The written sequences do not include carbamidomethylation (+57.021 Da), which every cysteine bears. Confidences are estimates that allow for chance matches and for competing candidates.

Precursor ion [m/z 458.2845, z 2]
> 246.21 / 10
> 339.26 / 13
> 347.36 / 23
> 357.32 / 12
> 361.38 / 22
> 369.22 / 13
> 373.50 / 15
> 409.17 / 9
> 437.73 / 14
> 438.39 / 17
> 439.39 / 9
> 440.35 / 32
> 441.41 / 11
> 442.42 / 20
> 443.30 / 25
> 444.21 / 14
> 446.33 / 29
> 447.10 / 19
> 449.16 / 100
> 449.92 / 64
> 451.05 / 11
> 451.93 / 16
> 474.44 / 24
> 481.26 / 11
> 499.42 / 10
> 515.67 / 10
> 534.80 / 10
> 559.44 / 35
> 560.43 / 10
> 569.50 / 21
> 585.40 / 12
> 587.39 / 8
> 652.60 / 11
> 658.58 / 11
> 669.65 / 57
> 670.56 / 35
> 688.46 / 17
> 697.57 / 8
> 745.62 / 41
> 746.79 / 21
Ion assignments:
  246.21 y2 +AR
  347.36 y3 +T
  559.44 y5 +VL
  658.58 y6 +V
  745.62 y7 +S
  373.50 y7^2
  357.32 b4
  569.50 b6 +VL
  442.42 y4-18
  339.26 b4-18
  438.39 b5-18
  652.60 b7-18
  449.16 parent-18^2
  560.43 y5 13C
  746.79 y7 13C
Proposed sequence: GISVVLTAR
Posterior probability: 0.99
PTMs: none | Formula: C40H74N12O12 | Bond coverage: 5 of 8 | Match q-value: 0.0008 | Precursor neutral mass: 914.554 Da | Residues the ladder does not order: G1-I2, V5-L6, A8-R9

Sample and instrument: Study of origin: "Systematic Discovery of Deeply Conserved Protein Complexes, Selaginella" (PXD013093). The sample was prepared from Selaginella moellendorffii. Sample conditions: run type: fraction series; material: green tissue; extract: native protein extract, size exclusion chromatography; fraction: SEC fraction 30. Peptides were generated by digestion with trypsin. The mass spectrometer was Orbitrap Fusion Lumos. Fragment masses are of low resolution, good to about 0.5 m/z.